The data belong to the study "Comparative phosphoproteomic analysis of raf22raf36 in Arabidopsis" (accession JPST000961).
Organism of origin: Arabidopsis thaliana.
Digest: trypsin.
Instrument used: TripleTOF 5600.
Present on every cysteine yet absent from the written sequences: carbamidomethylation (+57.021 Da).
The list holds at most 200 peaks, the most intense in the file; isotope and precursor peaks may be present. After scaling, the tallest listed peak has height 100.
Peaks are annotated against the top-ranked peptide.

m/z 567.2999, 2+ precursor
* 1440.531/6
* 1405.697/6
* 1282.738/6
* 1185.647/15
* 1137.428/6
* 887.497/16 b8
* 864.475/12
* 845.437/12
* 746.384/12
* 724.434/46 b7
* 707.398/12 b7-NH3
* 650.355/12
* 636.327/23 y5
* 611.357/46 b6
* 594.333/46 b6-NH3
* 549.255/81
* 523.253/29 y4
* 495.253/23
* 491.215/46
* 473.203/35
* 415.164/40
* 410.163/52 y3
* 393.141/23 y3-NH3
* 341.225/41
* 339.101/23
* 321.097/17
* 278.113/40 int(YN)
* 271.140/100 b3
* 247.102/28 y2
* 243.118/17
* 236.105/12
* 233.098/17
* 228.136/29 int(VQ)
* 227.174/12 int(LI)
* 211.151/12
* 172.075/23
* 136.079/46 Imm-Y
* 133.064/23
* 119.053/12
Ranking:
1. NGVVQLIYNN (prob. 0.99)
Theoretical neutral mass: 1132.5877 Da; Precursor mass error: -2.1 ppm; Matched intensity: 52%; Bond coverage: 5 of 9; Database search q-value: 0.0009; Residues the ladder does not order: N1-V3, V4-Q5